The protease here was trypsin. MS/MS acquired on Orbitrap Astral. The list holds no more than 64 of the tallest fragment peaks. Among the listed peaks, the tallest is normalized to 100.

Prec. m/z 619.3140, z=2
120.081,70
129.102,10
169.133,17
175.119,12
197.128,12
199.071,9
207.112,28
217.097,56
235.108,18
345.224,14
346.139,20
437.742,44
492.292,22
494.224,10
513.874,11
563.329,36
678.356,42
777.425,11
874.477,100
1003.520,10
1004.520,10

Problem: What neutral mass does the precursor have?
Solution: The neutral mass is 1236.613 Da, from (m/z − 1.00728) × 2.

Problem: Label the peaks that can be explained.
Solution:
- y1, 175.119
- y3, 345.224
- y4, 492.292
- y5, 563.329
- y6, 678.356
- y7, 777.425
- y8, 874.477
- y8++, 437.742
- y9, 1003.520
- b2, 235.108
- b2-H2O, 217.097
- b3-H2O, 346.139
- a2, 207.112
- int(PV-CO), 169.133
- int(PV), 197.128
- immonium F, 120.081
- y9 iso1, 1004.520

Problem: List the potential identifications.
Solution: FSEPVDAFVAR
Probability: 99%

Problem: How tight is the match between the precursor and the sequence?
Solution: Error -0.4 ppm vs. calculated m/z 619.3142.

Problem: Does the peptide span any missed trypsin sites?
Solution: Missed sites: 0.

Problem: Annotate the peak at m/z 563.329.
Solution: Ion y5 is the peak at m/z 563.329: the last 5 residues (AFVAR), charge 1+.

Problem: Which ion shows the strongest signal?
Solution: m/z: 874.477 | Ion: y8 | Description: the last 8 residues (PVDAFVAR), charge 1+